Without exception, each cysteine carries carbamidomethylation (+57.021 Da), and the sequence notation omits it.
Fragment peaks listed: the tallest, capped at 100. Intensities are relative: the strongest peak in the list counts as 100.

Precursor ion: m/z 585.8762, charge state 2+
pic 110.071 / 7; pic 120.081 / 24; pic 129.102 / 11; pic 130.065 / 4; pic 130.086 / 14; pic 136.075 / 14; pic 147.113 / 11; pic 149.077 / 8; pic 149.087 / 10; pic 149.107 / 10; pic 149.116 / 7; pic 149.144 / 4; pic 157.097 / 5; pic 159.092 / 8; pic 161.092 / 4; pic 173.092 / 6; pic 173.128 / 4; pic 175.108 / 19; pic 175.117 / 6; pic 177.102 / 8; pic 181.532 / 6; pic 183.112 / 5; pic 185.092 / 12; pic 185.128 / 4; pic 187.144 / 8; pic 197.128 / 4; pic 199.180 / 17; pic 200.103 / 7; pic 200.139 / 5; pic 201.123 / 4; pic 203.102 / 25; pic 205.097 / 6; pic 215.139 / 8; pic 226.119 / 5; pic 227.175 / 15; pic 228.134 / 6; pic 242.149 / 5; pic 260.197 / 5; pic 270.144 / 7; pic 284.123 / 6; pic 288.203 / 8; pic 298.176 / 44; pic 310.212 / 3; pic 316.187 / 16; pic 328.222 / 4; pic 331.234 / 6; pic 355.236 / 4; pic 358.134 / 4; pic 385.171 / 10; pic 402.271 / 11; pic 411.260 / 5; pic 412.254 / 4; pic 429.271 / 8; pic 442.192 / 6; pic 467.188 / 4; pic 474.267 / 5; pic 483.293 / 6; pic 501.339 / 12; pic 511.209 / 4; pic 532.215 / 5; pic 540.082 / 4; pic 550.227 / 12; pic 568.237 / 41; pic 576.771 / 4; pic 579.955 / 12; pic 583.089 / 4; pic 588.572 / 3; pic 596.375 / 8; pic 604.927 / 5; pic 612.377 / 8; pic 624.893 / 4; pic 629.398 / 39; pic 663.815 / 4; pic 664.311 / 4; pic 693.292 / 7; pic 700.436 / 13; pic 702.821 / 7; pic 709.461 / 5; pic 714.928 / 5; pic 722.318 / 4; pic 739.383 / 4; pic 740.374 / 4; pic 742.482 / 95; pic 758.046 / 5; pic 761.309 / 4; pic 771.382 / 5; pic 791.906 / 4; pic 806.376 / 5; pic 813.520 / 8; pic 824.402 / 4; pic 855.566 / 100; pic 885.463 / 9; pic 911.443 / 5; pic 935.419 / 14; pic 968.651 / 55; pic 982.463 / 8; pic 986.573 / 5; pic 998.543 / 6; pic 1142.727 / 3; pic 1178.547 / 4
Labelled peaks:
129.102 y1-H2O+
130.086 y1-NH3+
147.113 y1+
175.108 a2+
185.092 b2-H2O+
185.128 int AL
187.144 int TI-CO
197.128 int TI-H2O
199.180 int IL-CO
200.139 int QV-CO
203.102 b2+
215.139 int TI
227.175 int IL
228.134 int QV
242.149 int LQ
260.197 y2+
298.176 b3-H2O+
310.212 int TIL-H2O
316.187 b3+
328.222 int TIL
331.234 y3+
355.236 int LLQ
402.271 y4+
411.260 b4-H2O+
412.254 int LQVA
429.271 b4+
501.339 y5+
612.377 y6-NH3+
629.398 y6+
742.482 y7+
855.566 y8+
968.651 y9+
Match: TTILLQVAALK
Estimated confidence: very high, 99%
Other candidates: n/a
PTMs: none | Molecular formula: C54H99N13O15 | Calculated mass: 1169.7384 Da | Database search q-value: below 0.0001 | Organism: Homo sapiens | Precursor neutral mass: 1169.738 Da | Residues the ladder does not order: none

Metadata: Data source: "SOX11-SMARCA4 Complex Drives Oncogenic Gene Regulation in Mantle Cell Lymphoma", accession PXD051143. The sample was taken from Homo sapiens. Sample details: strain: JVM2; material: nuclear protein extract; genotype: BioID2-SOX11 fusion; treatment: doxycycline 0.1 ug/mL and biotin 50 uM; time: 24 h; extract: streptavidin pull-down of biotinylated proteins. Enzymatic digestion was performed using trypsin. The measurements used Orbitrap Fusion Lumos as the mass spectrometer and HCD for fragmentation.